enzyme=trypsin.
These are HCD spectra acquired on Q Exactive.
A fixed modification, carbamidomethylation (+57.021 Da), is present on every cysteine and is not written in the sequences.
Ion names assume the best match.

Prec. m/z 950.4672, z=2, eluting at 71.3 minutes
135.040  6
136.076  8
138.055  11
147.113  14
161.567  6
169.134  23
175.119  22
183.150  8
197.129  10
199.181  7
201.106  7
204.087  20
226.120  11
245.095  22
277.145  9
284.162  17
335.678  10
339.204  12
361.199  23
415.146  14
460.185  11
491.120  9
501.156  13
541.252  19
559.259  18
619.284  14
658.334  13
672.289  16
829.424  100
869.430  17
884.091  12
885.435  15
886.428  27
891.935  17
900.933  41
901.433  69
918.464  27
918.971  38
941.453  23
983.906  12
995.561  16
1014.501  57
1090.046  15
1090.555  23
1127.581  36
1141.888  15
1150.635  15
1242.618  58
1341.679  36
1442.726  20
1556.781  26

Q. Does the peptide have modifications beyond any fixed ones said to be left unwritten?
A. Affirmative: oxidation on M3.

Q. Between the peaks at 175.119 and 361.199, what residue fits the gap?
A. Measured gap 186.080 versus residue mass 186.079: a match to tryptophan (W).

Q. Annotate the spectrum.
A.
175.119  y1+
361.199  y2+
619.284  y4+
829.424  y6+
1014.501  y8+
1127.581  y9+
1242.618  y10+
1341.679  y11+
1442.726  y12+
1556.781  y13+
900.933  y15++
197.129  b2+
559.259  b5+
886.428  b8+
891.935  y15-H2O++
541.252  b5-H2O+
169.134  a2+
918.464  parent-CH4SO++
941.453  parent-H2O++
226.120  internal QP
245.095  internal PM[+15.9949]
339.204  internal QPI
460.185  internal PM[+15.9949]NT
901.433  y15++ isotope
918.971  parent-CH4SO++ isotope

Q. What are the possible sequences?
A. {"VPM[+15.9949]NTVDLGQPIEEWR": 0.99}